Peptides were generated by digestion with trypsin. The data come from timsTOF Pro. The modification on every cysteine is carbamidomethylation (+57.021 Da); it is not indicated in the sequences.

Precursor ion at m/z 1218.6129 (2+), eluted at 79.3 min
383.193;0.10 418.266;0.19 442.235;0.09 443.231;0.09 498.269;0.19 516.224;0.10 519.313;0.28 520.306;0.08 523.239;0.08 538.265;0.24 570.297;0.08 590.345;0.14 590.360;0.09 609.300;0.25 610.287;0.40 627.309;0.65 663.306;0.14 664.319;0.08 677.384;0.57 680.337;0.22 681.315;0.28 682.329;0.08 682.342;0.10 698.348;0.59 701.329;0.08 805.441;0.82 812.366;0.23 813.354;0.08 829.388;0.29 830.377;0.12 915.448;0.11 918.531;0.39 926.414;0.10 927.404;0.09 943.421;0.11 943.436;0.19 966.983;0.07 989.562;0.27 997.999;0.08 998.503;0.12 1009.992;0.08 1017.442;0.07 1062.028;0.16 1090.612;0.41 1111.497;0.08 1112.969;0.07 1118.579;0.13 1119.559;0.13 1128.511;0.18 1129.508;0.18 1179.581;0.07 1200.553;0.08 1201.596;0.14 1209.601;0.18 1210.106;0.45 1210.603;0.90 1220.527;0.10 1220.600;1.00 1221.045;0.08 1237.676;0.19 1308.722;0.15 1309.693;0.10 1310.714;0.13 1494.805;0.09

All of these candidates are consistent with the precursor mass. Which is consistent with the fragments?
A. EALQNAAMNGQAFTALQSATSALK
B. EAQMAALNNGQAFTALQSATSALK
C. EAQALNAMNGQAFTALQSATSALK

Candidate A.

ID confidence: 0.99
Peaks accounted for:
y4 418.266
y5 519.313
y6 590.345
y7 677.384
y8 805.441
y9 918.531
y10 989.562
y11 1090.612
y12 1237.676
y13 1308.722
y20(2+) 997.999
y21(2+) 1062.028
y22(2+) 1118.579
b4 442.235
b6 627.309
b7 698.348
b8 829.388
b9 943.436
b11 1128.511
b5-H2O 538.265
b6-H2O 609.300
b6-NH3 610.287
b7-H2O 680.337
b7-NH3 681.315
b8-NH3 812.366
b9-NH3 926.414
b11-NH3 1111.497
precursor-H2O(2+) 1209.601
precursor-NH3(2+) 1210.106
y20(2+)+i 998.503
b11+i 1129.508
precursor-NH3(2+)+i 1210.603